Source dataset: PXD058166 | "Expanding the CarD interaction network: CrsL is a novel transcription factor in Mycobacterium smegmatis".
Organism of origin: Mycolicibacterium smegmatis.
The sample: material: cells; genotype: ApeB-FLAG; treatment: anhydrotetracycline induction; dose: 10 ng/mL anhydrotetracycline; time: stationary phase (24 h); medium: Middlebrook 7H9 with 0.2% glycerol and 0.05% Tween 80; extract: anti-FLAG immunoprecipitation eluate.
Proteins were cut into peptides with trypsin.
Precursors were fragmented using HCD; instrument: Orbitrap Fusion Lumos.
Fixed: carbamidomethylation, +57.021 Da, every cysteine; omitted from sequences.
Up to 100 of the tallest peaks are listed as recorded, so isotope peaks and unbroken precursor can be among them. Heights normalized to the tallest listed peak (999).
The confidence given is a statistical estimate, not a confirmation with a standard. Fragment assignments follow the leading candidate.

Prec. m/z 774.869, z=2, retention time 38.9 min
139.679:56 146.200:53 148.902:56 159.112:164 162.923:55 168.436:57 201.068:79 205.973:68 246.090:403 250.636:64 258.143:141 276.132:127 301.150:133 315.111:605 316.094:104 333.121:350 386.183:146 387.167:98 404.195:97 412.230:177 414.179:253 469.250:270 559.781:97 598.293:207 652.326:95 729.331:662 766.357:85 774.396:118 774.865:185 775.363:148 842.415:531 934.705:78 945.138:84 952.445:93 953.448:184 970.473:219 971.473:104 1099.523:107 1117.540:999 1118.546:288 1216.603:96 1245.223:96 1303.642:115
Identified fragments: 412.230 -> y3, 469.250 -> y4, 598.293 -> y5, 729.331 -> y6, 842.415 -> y7, 970.473 -> y8, 1117.540 -> y9, 1216.603 -> y10, 1303.642 -> y11, 652.326 -> y11^2, 246.090 -> b2, 333.121 -> b3, 258.143 -> y2-NH3, 953.448 -> y8-NH3, 1099.523 -> y9-H2O, 315.111 -> b3-H2O, 316.094 -> b3-NH3, 414.179 -> b4-H2O, 766.357 -> prec-NH3^2, 774.865 -> prec^2, 276.132 -> internal FQ, 301.150 -> internal NSV, 775.363 -> prec^2 M+1, 971.473 -> y8 M+1, 1118.546 -> y9 M+1
Rank 1: MNSVFQIMEGHQK
Probability correct: 0.99
Alternative assignments: nothing close
Mods: none
Calculated mass: 1547.7225 Da
Share of listed intensity explained: 81%
Backbone bonds with an ion: 9 of 12
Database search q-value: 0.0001
Precursor neutral mass: 1547.723 Da
Order not fixed by the main ion series: M1-N2, H11-K13